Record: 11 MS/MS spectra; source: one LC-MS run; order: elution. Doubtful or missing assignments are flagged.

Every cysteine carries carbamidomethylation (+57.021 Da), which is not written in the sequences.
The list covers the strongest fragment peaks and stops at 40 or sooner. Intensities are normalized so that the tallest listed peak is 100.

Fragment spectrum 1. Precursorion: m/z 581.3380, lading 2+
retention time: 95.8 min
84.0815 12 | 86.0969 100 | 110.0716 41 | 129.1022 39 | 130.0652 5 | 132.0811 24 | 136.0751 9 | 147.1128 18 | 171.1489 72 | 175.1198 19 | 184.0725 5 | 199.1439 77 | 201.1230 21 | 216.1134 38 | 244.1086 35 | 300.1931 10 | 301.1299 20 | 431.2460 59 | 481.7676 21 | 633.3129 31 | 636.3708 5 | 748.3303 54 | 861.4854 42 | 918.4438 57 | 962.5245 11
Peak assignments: 84.0815 [imm. K-NH3], 86.0969 [imm. L/I], 129.1022 [y1-H2O], 136.0751 [imm. Y], 147.1128 [y1], 171.1489 [a2], 199.1439 [b2], 201.1230 [internal VT], 300.1931 [b3], 431.2460 [y8(2+)], 481.7676 [y9(2+)], 636.3708 [y6], 861.4854 [y8], 962.5245 [y9]
Proposed sequence: VVTPQGGYVLK as its M+1 isotope, medium
Neutral mass: 1160.661 Da (M+1 peak)

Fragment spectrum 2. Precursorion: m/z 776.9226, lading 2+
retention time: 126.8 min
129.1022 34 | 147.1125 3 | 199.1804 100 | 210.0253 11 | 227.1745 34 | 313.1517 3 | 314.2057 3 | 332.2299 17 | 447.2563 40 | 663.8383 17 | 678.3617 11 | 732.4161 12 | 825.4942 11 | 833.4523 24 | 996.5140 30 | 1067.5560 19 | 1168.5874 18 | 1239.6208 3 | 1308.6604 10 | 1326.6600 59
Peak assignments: 129.1022 [y1-H2O], 147.1125 [y1], 199.1804 [a2], 227.1745 [b2], 314.2057 [b3], 332.2299 [y3], 447.2563 [y4], 663.8383 [y12(2+)], 732.4161 [y6], 833.4523 [y7], 996.5140 [y8], 1067.5560 [y9], 1168.5874 [y10], 1239.6208 [y11], 1308.6604 [y12-H2O], 1326.6600 [y12]
Proposed sequence: LISATAYTWVN(+0.98)GKK, high
Modified residues: deamidation on N11 | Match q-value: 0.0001 | Neutral mass: 1551.831 Da

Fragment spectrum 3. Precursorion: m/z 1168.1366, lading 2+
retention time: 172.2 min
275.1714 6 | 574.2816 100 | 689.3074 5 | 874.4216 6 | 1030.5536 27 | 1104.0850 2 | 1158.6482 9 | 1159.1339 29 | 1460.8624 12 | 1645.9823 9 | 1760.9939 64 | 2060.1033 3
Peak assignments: 275.1714 [y2], 574.2816 [y5], 689.3074 [y6], 874.4216 [y8], 1030.5536 [b20(2+)], 1159.1339 [p-NH3(2+)], 1460.8624 [b14], 1645.9823 [b16], 1760.9939 [b17], 2060.1033 [b20]
Proposed sequence: AVGNINGPIRELLLGKDPSDQK as its M+1 isotope, very low or AVANINGPIRDLLLGKDPSDQK as its M+1 isotope, very low
The fragments do not clearly separate these candidates.
Neutral mass: 2334.259 Da (M+1 peak)

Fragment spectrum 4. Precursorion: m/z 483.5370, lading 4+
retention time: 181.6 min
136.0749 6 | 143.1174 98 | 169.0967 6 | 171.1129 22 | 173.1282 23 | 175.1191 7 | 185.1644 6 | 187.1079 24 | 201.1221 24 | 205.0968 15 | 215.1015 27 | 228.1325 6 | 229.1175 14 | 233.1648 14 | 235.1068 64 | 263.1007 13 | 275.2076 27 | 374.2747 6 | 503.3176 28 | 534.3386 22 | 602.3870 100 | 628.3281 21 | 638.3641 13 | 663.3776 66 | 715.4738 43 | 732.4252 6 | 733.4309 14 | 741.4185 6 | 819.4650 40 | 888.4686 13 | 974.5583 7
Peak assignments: 187.1079 [a2], 201.1221 [internal VE-CO], 215.1015 [b2], 229.1175 [internal VE], 235.1068 [internal DF-CO], 263.1007 [internal DF], 275.2076 [y2], 374.2747 [y3], 503.3176 [y4], 602.3870 [y5], 715.4738 [y6], 819.4650 [b14-H2O(2+)]
Proposed sequence: VDFLLKEEQIIVEVKK as its M+1 isotope, fairly high
Modified residues: none | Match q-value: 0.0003 | Neutral mass: 1930.119 Da (M+1 peak)

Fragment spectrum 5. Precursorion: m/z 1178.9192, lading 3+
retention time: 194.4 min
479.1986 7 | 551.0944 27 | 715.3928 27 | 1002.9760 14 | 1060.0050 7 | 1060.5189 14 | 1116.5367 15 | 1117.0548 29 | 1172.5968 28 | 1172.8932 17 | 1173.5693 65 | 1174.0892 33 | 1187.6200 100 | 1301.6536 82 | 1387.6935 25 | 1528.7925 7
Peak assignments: 479.1986 [y4], 715.3928 [b6], 1002.9760 [b18(2+)], 1060.0050 [b19(2+)], 1116.5367 [b20(2+)], 1172.5968 [p-NH3(3+)], 1173.5693 [b21(2+)], 1187.6200 [y11], 1301.6536 [y12], 1528.7925 [y14]
Proposed sequence: LFRSPNPEKTEEGGSFLDNINPASLQVLSGCR as its M+2 isotope, low
Neutral mass: 3533.736 Da (M+2 peak)

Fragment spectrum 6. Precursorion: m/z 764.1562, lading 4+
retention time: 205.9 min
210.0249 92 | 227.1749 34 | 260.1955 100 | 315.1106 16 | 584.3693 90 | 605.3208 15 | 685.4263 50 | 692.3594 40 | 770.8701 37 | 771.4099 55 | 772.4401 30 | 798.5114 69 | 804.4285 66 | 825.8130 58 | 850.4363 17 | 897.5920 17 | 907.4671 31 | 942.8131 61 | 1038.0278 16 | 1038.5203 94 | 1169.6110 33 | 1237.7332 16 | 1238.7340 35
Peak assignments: 315.1106 [internal CPG], 584.3693 [y5], 685.4263 [y6], 770.8701 [b15(2+)], 771.4099 [b8], 798.5114 [y7], 897.5920 [y8], 1237.7332 [y11], 1238.7340 [y11 13C]
Proposed sequence: VVGLETATSHVTCNAICPGWVLTPLVQK as its M+3 isotope, fairly high
Modified residues: only the fixed ones | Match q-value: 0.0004 | Neutral mass: 3052.596 Da (M+3 peak)

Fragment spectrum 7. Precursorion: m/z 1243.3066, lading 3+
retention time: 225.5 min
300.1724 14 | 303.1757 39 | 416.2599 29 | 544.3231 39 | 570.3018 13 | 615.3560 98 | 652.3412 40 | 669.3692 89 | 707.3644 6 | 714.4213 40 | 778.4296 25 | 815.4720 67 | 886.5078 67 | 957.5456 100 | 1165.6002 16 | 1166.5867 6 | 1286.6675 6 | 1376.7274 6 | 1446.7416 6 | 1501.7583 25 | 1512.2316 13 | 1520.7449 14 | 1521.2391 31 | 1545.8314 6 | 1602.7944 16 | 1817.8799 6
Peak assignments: 300.1724 [b2], 303.1757 [y2], 416.2599 [y3], 544.3231 [y4], 570.3018 [b5], 615.3560 [y5], 652.3412 [b6-NH3], 669.3692 [b6], 714.4213 [y6], 815.4720 [y7], 886.5078 [y8], 957.5456 [y9], 1165.6002 [b12], 1501.7583 [y14], 1545.8314 [b16], 1602.7944 [y15], 1817.8799 [y17]
Proposed sequence: IWVGNVPVGGDAPIAVQSM(+15.99)TNTDTNDVAATVAQIQR as its M+3 isotope, fairly high
Modified residues: oxidation on M19 | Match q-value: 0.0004 | Neutral mass: 3726.898 Da (M+3 peak)

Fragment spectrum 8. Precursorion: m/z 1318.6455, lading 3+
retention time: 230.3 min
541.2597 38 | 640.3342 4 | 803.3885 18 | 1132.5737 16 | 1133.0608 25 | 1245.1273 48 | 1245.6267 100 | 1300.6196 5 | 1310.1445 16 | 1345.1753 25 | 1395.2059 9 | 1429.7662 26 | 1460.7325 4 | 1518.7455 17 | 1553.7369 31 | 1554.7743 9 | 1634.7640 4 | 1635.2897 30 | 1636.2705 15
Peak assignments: 541.2597 [y5], 640.3342 [y6], 803.3885 [y7], 1132.5737 [y20(2+)], 1245.6267 [y22(2+)], 1310.1445 [y23(2+)], 1395.2059 [y25(2+)], 1460.7325 [y26(2+)], 1553.7369 [y28(2+)], 1635.2897 [y29(2+)]
Proposed sequence: LVENNLYADMVAEPQ(+0.98)PCLASLDHLQQVVYVGSYSK as its M+2 isotope, very low or LVENNLYADMVAEPQPCLASLDHLQQ(+0.98)VVYVGSYSK as its M+2 isotope, very low or LVENNLYADMVAEPQPCLASLDHLQ(+0.98)QVVYVGSYSK as its M+2 isotope, very low or LVENN(+0.98)LYADMVAEPQPCLASLDHLQQVVYVGSYSK as its M+2 isotope, very low
Neutral mass: 3952.915 Da (M+2 peak)

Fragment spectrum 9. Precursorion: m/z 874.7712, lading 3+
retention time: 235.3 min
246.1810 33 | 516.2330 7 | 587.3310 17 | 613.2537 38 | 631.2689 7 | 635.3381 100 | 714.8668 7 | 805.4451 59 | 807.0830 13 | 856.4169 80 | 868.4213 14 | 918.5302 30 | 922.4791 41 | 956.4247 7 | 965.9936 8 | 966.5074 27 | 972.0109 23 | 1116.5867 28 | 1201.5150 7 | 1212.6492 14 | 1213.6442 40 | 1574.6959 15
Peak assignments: 246.1810 [y2], 635.3381 [y5], 805.4451 [y7], 868.4213 [p-NH3(3+)], 918.5302 [y8], 922.4791 [y16(2+)], 965.9936 [y17(2+)], 1116.5867 [y20(2+)], 1201.5150 [b11], 1574.6959 [b14]
Proposed sequence: SDWSTLSHTADMLEKLGIPYEVK as its M+2 isotope, fairly high
Modified residues: none | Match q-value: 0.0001 | Neutral mass: 2621.292 Da (M+2 peak)

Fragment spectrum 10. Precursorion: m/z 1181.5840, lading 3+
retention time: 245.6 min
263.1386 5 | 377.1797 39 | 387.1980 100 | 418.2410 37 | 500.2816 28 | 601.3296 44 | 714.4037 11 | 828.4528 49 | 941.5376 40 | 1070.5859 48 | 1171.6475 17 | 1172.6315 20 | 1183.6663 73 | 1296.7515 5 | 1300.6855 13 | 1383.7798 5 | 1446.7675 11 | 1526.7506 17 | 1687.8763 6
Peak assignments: 263.1386 [b2], 377.1797 [b3], 387.1980 [y3], 500.2816 [y4], 601.3296 [y5], 828.4528 [y7], 941.5376 [y8], 1070.5859 [y9], 1183.6663 [y10], 1296.7515 [y11], 1383.7798 [y12], 1687.8763 [y15]
Proposed sequence: YVNIGNDDVHIELENQGSCSILELNITLPDR as its M+2 isotope, medium or YVNIGN(+0.98)DDVHIELENQGSCSILELNITLPDR as its M+1 isotope, very low or YVNIGNDDVHIELEN(+0.98)QGSCSILELNITLPDR as its M+1 isotope, very low
The 1 Da shift has two readings: isotope or deamidation.
Neutral mass: 3541.730 Da (M+2 peak)

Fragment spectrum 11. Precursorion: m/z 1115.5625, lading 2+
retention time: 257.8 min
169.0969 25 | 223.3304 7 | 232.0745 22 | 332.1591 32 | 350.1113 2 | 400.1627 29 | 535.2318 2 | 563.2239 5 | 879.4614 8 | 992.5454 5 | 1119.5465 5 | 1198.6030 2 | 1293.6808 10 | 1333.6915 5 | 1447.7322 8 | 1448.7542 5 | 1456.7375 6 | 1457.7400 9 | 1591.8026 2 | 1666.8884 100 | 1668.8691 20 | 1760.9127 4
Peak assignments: 169.0969 [internal PA], 232.0745 [b2], 332.1591 [internal PAY], 400.1627 [b4], 535.2318 [a5], 563.2239 [b5], 879.4614 [y7], 992.5454 [y8], 1293.6808 [y11], 1456.7375 [y12], 1457.7400 [y12 13C], 1666.8884 [y14]
Proposed sequence: ACPAYPIYGMLLNQLDYVK as its M+1 isotope, fairly high
Modified residues: only the fixed ones | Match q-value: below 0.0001 | Neutral mass: 2229.110 Da (M+1 peak)

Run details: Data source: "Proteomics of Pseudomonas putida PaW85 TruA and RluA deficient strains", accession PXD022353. The sample was obtained from Pseudomonas putida KT2440. The sample: strain: PaW85 (KT2440 isogenic); material: whole cells; genotype: wild type; medium: M9 glucose + casamino acids; time: mid-log phase. Cleaved with trypsin. Run on LTQ Orbitrap XL.